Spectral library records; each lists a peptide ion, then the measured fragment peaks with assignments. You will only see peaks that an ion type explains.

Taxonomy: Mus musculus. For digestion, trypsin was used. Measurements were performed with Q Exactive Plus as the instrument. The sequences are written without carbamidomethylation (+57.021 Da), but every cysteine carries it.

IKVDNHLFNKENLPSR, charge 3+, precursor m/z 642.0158
<pre>
175.119 | 100 [y1]
242.187 | 15 [b2]
359.201 | 64 [y3]
586.330 | 49 [y5]
707.378 | 12 [b6]
715.370 | 41 [y6]
792.402 | 13 [y13++]
833.429 | 12 [y14-NH3++]
841.934 | 71 [y14++]
843.454 | 16 [y7]
957.509 | 31 [y8]
1104.586 | 49 [y9]
1217.654 | 29 [y10]
</pre>
Confidence: confident, 99%

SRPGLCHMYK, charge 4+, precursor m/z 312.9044
<pre>
104.053 | 14 [imm. M]
110.072 | 41 [imm. H]
112.087 | 23 [imm. R-NH3]
129.102 | 57 [y1-H2O]
130.086 | 35 [y1-NH3]
133.043 | 19 [imm. C(cam)]
136.075 | 16 [imm. Y]
147.113 | 45 [y1]
227.113 | 100 [b2-NH3]
244.140 | 35 [b2]
310.177 | 22 [y2]
398.214 | 24 [b4]
411.180 | 9 [int(LCH)]
429.137 | 20 [int(CHM)]
441.214 | 17 [y3]
454.707 | 6 [y7++]
565.250 | 8 [int(PGLCH)]
578.274 | 13 [y4]
738.305 | 14 [y5]
</pre>
Confidence: confident, 99%